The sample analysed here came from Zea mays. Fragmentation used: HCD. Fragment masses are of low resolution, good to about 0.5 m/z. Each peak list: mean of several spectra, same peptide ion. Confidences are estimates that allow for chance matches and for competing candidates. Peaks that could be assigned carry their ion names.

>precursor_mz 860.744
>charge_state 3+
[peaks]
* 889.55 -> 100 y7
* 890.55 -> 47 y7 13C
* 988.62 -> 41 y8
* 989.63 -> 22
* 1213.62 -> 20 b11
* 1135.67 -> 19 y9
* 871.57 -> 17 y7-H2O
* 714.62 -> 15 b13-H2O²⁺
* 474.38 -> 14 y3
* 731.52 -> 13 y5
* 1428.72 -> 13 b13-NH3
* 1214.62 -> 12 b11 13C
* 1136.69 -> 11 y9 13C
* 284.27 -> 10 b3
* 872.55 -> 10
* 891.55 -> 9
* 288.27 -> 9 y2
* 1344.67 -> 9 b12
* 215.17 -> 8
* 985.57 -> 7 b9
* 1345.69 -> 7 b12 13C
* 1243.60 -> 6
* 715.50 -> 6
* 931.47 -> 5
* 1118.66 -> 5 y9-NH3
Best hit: ALVYNGDHDLDMTFVGTQEWIR [high]
Modifications: none
Molecular formula: C115H170N30O36S
Calculated monoisotopic mass: 2579.2115 Da
Order not fixed by the main ion series: A1-V3, Y4-D9, L10-D11, G16-T17, Q18-E19, I21-R22